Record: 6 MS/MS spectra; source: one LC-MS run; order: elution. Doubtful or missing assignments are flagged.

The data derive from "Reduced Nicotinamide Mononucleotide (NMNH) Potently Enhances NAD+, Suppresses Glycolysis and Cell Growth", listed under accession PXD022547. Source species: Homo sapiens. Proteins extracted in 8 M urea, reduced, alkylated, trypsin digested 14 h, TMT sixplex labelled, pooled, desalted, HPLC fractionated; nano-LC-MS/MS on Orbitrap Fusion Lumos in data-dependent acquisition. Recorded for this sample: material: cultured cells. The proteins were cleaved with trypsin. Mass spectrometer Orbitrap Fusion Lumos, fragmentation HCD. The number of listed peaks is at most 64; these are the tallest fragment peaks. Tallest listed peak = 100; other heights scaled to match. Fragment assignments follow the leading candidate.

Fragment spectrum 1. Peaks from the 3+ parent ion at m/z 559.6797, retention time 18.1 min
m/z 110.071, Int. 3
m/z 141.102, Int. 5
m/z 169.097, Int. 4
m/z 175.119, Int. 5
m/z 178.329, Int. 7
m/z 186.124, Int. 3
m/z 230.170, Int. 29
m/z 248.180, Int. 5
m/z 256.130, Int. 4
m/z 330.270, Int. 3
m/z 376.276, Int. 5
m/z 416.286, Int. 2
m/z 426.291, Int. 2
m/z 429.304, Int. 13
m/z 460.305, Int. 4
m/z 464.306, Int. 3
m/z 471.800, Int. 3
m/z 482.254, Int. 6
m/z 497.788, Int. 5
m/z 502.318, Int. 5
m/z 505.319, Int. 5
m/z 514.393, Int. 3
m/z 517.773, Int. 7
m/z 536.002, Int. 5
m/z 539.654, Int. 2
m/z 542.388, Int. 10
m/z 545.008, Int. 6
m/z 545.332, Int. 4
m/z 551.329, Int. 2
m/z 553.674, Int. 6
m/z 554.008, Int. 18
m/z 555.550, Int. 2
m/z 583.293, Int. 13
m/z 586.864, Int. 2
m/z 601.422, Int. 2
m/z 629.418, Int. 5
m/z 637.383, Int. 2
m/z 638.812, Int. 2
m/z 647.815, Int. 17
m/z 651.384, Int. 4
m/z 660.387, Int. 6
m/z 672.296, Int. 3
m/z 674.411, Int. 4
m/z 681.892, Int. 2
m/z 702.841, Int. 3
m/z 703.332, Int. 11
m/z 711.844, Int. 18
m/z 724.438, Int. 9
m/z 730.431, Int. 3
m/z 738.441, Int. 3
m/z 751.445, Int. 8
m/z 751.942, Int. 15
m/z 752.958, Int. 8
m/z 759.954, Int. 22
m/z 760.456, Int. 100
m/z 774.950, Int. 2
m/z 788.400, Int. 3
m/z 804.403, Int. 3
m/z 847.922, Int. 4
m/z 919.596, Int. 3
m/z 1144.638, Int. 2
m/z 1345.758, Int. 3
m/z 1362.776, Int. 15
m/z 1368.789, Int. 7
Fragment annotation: 376.276 = y1 +K(+229.16); 505.319 = y2 +E; 919.596 = y4 +GK(+229.16); 460.305 = y4 2+; 464.306 = y6 3+ +NK(+229.16); 502.318 = y7 3+ +N; 536.002 = y8 3+ +T; 586.864 = b7 2+; 651.384 = b8 2+ +E; 553.674 = precursor-H2O 3+; 554.008 = precursor-NH3 3+; 230.170 = cleaved tag
Assignment: ATNNK(+229.16)GK(+229.16)EK(+229.16) (less likely)

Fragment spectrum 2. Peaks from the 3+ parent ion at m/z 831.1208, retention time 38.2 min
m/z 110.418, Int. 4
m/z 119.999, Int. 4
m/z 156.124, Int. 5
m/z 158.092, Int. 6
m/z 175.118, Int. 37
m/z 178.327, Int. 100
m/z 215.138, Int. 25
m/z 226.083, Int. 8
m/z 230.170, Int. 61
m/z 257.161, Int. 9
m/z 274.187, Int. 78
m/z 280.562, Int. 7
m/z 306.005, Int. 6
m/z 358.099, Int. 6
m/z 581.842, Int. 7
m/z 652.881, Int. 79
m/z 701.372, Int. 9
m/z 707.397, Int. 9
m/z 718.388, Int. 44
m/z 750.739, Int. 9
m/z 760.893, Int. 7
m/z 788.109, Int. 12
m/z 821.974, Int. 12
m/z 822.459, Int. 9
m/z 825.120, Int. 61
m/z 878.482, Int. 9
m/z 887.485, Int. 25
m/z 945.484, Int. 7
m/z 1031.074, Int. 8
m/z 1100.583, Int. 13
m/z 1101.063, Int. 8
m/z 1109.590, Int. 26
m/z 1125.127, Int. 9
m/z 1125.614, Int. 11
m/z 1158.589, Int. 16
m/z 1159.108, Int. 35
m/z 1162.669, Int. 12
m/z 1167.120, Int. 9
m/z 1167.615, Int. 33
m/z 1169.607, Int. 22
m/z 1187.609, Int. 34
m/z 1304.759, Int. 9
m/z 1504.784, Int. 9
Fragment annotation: 175.118 = y1 +R; 274.187 = y2 +V; 718.388 = y6; 1162.669 = y8 +SK(+229.16); 581.842 = y8 2+; 1304.759 = y10 +AA; 652.881 = y10 2+; 707.397 = y15 3+; 1125.127 = y16 2+ +E; 788.109 = y17 3+ +I; 1187.609 = b8; 887.485 = b12 2+; 1109.590 = b16 2+; 1159.108 = b17 2+ +V; 158.092 = y1-NH3; 257.161 = y2-NH3; 701.372 = y6-NH3; 1169.607 = b8-H2O; 878.482 = b12-H2O 2+; 1100.583 = b16-H2O 2+; 1101.063 = b16-NH3 2+; 215.138 = a2; 825.120 = precursor-H2O 3+; 230.170 = cleaved tag
Assignment: EIENQK(+229.16)TDAASK(+229.16)PFAEVR (more likely than not)

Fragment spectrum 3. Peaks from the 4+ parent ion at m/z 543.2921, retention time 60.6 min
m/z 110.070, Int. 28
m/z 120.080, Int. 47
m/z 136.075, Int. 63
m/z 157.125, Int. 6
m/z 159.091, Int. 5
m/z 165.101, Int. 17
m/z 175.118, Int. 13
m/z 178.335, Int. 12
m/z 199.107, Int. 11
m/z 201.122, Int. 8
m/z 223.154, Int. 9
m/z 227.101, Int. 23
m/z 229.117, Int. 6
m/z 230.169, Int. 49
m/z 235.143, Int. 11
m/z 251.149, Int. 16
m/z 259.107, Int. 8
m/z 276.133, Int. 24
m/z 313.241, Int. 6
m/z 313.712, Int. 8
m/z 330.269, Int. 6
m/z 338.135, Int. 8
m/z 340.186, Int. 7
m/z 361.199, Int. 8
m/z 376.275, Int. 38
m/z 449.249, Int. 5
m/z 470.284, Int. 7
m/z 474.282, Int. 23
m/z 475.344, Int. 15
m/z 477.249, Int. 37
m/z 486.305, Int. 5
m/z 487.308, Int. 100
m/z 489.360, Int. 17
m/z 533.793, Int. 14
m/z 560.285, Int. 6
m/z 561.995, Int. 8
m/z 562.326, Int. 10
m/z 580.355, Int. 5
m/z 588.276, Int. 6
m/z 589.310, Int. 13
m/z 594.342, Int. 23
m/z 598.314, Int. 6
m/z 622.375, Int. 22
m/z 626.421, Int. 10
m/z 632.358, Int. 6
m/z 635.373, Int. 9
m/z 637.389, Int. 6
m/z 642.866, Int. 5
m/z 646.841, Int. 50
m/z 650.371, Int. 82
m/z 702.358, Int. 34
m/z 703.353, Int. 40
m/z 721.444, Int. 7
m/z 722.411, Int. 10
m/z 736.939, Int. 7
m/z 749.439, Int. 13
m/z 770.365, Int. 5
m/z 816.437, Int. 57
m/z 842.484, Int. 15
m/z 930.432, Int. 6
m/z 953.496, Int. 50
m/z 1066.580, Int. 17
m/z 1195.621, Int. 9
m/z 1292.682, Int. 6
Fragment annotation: 175.118 = y1 +R; 361.199 = y2 +W; 474.282 = y3 +L; 589.310 = y4 +D; 703.353 = y5 +N; 816.437 = y6 +I; 953.496 = y7 +H; 477.249 = y7 2+; 1066.580 = y8 +L; 533.793 = y8 2+; 1195.621 = y9 +E; 598.314 = y9 2+; 1292.682 = y10 +P; 646.841 = y10 2+; 487.308 = b2 +K(+229.16)E; 650.371 = b3 +Y; 749.439 = b4 +V; 702.358 = y11-H2O 2+; 470.284 = b2-NH3; 632.358 = b3-H2O; 330.269 = a1; 622.375 = a3; 721.444 = a4; 199.107 = internal-EP-CO; 201.122 = internal-VE-CO; 223.154 = internal-LH-CO; 227.101 = internal-EP; 229.117 = internal-VE; 251.149 = internal-LH; 340.186 = internal-PEL; 110.070 = imm H; 136.075 = imm Y; 159.091 = imm W; 230.169 = cleaved tag
Assignment: K(+229.16)EYVEPELHINDLWR (almost certain)

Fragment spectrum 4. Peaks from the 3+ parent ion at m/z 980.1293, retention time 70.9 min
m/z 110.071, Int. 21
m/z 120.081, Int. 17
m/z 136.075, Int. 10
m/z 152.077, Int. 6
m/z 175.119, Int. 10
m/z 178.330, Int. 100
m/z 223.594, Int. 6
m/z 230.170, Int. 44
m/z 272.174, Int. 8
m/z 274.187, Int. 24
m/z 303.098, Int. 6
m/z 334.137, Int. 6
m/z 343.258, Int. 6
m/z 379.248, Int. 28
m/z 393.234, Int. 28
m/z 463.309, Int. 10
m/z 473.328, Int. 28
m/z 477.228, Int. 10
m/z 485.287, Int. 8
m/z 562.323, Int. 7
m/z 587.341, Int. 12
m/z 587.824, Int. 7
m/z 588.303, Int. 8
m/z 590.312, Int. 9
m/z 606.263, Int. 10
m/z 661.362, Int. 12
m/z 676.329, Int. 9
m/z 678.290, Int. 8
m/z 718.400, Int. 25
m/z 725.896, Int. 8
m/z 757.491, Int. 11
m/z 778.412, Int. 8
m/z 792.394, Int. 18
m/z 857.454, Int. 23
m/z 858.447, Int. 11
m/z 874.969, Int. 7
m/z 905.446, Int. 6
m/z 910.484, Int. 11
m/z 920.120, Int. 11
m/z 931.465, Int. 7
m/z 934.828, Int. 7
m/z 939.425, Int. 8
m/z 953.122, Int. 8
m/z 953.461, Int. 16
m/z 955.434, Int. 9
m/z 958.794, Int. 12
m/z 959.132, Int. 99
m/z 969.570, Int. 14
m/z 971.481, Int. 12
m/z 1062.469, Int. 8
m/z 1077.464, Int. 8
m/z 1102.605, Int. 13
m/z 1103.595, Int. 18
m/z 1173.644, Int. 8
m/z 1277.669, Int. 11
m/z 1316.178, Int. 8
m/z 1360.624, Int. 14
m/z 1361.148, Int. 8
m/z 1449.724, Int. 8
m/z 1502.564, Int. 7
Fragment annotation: 175.119 = y1 +R; 272.174 = y2 +P; 757.491 = y4 +K(+229.16)Q; 379.248 = y4 2+; 969.570 = y6 +PD; 485.287 = y6 2+; 1173.644 = y8 +GF; 587.341 = y8 2+; 477.228 = b2 +(+229.16)-SC(+57.02); 590.312 = b3 +I; 661.362 = b4 +A; 792.394 = b5 +M; 939.425 = b6 +M(+15.99); 562.323 = a3; 958.794 = precursor-CH4SO 3+; 334.137 = internal-FEG; 120.081 = imm F; 230.170 = cleaved tag
Assignment: (+229.16)-SC(+57.02)IAMM(+15.99)C(+57.02)NEFFEGFPDK(+229.16)QPR (almost certain)

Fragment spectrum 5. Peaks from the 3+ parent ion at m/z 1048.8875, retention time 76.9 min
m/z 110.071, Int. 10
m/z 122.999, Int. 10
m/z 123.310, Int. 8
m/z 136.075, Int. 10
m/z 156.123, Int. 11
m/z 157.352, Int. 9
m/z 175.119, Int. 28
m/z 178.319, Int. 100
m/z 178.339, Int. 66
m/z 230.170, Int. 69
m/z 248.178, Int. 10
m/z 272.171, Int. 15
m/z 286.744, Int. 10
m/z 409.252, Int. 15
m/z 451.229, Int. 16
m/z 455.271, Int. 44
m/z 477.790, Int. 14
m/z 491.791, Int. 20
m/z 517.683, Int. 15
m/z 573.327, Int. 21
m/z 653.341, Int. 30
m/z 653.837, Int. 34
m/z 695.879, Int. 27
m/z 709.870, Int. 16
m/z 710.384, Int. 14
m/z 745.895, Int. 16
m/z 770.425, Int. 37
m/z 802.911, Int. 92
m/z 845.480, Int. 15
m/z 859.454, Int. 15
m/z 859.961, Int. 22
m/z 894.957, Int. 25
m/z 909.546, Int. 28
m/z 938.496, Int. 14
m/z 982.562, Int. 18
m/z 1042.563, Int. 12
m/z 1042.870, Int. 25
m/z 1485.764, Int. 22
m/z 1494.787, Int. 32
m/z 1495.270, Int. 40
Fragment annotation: 175.119 = y1 +R; 451.229 = y3 +FE; 909.546 = y5 +K(+229.16)T; 455.271 = y5 2+; 770.425 = y11 2+; 982.562 = b4; 491.791 = b4 2+; 573.327 = b5 2+ +Y; 653.341 = b6 2+ +C(+57.02); 709.870 = b7 2+ +L; 802.911 = b9 2+ +AD; 859.454 = b10 2+ +L; 894.957 = b11 2+ +A; 938.496 = b12 2+ +S; 1042.563 = precursor-H2O 3+; 1042.870 = precursor-NH3 3+; 110.071 = imm H; 136.075 = imm Y; 230.170 = cleaved tag; 653.837 = b6 2+ isotope; 859.961 = b10 2+ isotope
Assignment: (+229.16)-EK(+229.16)EHYC(+57.02)LADLASLMDK(+229.16)TFER selected as M+1 (almost certain)

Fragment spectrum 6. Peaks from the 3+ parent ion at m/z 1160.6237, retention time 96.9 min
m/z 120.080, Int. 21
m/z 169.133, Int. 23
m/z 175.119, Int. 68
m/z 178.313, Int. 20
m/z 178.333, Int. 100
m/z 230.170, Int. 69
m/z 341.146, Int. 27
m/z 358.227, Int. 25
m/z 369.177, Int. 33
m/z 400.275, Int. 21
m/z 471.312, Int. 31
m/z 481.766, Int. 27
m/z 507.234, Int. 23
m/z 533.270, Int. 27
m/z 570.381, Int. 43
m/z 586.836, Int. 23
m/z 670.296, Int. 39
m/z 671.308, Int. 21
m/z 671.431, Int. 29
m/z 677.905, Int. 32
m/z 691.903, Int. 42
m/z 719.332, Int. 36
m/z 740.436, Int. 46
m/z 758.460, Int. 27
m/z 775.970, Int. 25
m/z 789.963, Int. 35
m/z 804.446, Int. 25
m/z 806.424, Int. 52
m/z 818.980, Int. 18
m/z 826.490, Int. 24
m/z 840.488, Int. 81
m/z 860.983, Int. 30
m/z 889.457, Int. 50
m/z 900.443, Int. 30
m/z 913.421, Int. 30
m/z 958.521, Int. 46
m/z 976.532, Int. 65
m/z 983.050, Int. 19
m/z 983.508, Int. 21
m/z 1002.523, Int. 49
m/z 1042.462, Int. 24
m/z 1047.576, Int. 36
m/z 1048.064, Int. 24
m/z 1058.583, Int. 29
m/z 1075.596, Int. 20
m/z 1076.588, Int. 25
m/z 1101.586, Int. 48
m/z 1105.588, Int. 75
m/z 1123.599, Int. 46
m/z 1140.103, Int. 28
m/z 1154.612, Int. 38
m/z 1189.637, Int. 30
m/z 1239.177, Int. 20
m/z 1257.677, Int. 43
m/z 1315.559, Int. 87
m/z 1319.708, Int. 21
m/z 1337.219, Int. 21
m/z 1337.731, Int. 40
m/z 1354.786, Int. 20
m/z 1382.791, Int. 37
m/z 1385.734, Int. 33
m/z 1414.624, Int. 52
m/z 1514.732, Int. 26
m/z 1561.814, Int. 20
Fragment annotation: 175.119 = y1 +R; 533.270 = y5; 719.332 = y7 +GE; 1002.523 = y10 +IAV; 1101.586 = y11 +V; 1257.677 = y13 +GV; 1385.734 = y15 +GA; 900.443 = y19 2+; 1105.588 = y23 2+; 1337.219 = y27 2+; 358.227 = b1 +(+229.16)-Q; 806.424 = b5; 481.766 = b6 2+ +R; 1075.596 = b7 +L; 586.836 = b8 2+ +P; 1382.791 = b10 +PL; 691.903 = b10 2+; 740.436 = b11 2+ +P; 789.963 = b12 2+ +V; 840.488 = b13 2+ +T; 983.050 = b16 2+ +PGM; 1047.576 = b17 2+ +E; 1140.103 = b20 2+ +GAG; 1189.637 = b21 2+ +V; 1239.177 = b22 2+ +V; 1058.583 = b7-NH3; 1154.612 = precursor-NH3 3+; 230.170 = cleaved tag; 1337.731 = y27 2+ isotope
Assignment: (+229.16)-QGLYDRLPPLPVTPGMEGAGVVIAVGEGVSDR selected as M+1 (almost certain)